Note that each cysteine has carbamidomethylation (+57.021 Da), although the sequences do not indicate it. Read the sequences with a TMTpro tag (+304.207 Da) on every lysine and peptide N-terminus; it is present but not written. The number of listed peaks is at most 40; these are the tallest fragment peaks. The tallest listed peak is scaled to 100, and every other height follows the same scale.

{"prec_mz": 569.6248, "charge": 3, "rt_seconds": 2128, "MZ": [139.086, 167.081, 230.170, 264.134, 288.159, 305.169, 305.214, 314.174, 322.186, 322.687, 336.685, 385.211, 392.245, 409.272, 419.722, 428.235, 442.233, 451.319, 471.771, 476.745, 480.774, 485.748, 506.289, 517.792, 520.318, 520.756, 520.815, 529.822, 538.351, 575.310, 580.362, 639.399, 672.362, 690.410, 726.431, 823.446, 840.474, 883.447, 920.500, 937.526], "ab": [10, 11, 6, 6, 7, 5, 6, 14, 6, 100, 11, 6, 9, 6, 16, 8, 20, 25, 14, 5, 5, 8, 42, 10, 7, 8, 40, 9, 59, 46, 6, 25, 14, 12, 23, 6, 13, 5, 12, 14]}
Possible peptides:
1. SNS[+79.9663]PPNSTSK	99%
Modified residues: phosphorylation on S3
Error: -0.4 ppm
Share of listed intensity explained: 47%
Bond coverage: 9 of 9
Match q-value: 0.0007
Organism: Homo sapiens
Explained peaks: 451.319 [y1] | 538.351 [y2] | 639.399 [y3] | 726.431 [y4] | 840.474 [y5] | 937.526 [y6] | 517.792 [y7 2+] | 392.245 [b1] | 506.289 [b2] | 823.446 [y5-NH3] | 920.500 [y6-NH3] | 575.310 [b3-H3PO4] | 672.362 [b4-H3PO4] | 305.214 [intact tag]

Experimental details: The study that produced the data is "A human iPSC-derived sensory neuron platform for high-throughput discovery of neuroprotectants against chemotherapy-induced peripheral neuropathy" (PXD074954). The sample under study is from Homo sapiens. Experimental condition: run type: fraction series; extract: Fe-NTA phosphopeptide enrichment; fraction: 6. Digestion of the proteins employed trypsin. MS/MS on Orbitrap Ascend, fragmentation by HCD.